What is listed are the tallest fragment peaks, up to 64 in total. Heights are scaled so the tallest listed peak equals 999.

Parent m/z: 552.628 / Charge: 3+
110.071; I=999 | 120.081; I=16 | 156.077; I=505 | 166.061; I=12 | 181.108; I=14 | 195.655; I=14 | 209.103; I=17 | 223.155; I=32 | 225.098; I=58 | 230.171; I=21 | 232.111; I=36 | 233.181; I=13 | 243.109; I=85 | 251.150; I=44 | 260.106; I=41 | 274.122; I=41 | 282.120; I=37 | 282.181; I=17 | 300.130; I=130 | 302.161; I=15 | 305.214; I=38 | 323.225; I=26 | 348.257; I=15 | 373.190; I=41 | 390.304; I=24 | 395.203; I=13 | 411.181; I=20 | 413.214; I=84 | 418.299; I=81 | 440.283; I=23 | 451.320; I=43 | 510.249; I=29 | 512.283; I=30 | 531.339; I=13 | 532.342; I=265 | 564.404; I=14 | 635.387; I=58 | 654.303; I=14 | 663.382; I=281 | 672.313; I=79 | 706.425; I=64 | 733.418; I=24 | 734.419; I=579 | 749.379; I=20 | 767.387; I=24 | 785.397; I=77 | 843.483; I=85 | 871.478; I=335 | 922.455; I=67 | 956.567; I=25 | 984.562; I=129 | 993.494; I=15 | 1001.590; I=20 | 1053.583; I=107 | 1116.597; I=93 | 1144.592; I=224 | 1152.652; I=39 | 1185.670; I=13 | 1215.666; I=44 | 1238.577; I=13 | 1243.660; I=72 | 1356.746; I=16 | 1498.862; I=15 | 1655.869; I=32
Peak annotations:
m/z 156.077: y1 +H
m/z 243.109: y2 +S
m/z 300.130: y3 +G
m/z 413.214: y4 +I
m/z 512.283: y5 +V
m/z 672.313: y6 +C(+57.02)
m/z 785.397: y7 +L
m/z 922.455: y8 +H
m/z 993.494: y9 +A
m/z 1238.577: y11 +NM
m/z 418.299: b1 +(+304.21)-I
m/z 532.342: b2 +N
m/z 663.382: b3 +M
m/z 734.419: b4 +A
m/z 871.478: b5 +H
m/z 984.562: b6 +L
m/z 1144.592: b7 +C(+57.02)
m/z 1243.660: b8 +V
m/z 1356.746: b9 +I
m/z 225.098: y2-H2O
m/z 282.120: y3-H2O
m/z 395.203: y4-H2O
m/z 654.303: y6-H2O
m/z 767.387: y7-H2O
m/z 390.304: a1
m/z 635.387: a3
m/z 706.425: a4
m/z 843.483: a5
m/z 956.567: a6
m/z 1116.597: a7
m/z 1215.666: a8
m/z 1655.869: precursor
m/z 181.108: int(AH-CO)
m/z 209.103: int(AH)
m/z 223.155: int(HL-CO)
m/z 232.111: int(C(+57.02)V-CO)
m/z 251.150: int(HL)
m/z 260.106: int(C(+57.02)V)
m/z 274.122: int(LC(+57.02))
m/z 373.190: int(LC(+57.02)V)
m/z 411.181: int(HLC(+57.02))
m/z 510.249: int(HLC(+57.02)V)
m/z 110.071: imm(H)
m/z 305.214: cleaved tag
Peptide call: (+304.21)-INMAHLC(+57.02)VIGSH (confident)
Mods: a TMTpro tag on the N-terminus and carbamidomethylation on C7; Monoisotopic mass: 1654.8608 Da; Matched intensity: 91%; Cleavages seen: 11 of 11; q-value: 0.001; Protein match: Glycogen phosphorylase, brain form (Pygb, P53534); Protein's organism: Rattus norvegicus; Measured neutral mass: 1654.862 Da; Specificity: one end was not made by the enzyme

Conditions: The specimen is from Rattus norvegicus. Peptides were generated by digestion with trypsin. The data come from Q Exactive HF.